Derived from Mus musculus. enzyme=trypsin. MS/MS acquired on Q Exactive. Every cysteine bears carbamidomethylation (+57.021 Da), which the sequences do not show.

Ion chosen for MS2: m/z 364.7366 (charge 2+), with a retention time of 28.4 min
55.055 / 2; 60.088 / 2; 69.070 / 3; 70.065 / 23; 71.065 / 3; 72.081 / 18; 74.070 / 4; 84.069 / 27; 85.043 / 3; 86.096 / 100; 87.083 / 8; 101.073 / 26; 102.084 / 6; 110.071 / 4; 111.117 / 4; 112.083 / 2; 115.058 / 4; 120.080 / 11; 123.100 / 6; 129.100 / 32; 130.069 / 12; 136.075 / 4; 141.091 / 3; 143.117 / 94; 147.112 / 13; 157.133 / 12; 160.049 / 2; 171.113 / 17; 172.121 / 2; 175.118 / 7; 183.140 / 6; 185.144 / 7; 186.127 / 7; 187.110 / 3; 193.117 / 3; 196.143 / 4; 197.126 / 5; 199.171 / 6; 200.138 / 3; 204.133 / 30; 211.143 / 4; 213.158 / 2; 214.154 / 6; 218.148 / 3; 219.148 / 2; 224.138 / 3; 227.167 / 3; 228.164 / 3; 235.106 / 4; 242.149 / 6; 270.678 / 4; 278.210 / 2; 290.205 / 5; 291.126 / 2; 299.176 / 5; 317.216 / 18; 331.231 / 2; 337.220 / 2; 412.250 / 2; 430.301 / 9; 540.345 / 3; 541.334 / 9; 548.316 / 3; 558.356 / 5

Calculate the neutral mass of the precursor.
727.459 Da, obtained as 2 × (m/z − 1.00728).

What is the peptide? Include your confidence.
GLQILGK
ID confidence: probable, 95%
Next best: -

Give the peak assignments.
147.112 (y1), 204.133 (y2), 317.216 (y3), 430.301 (y4), 558.356 (y5), 171.113 (b2), 299.176 (b3), 412.250 (b4), 129.100 (y1-H2O), 187.110 (y2-NH3), 541.334 (y5-NH3), 143.117 (a2), 214.154 (int LQ-CO), 242.149 (int LQ), 86.096 (imm(L/I))

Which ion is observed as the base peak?
The identity of the m/z 86.096 peak is imm(L/I): the immonium ion of leucine or isoleucine.

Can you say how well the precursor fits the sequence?
Calculated m/z: 364.7369; error: -0.8 ppm.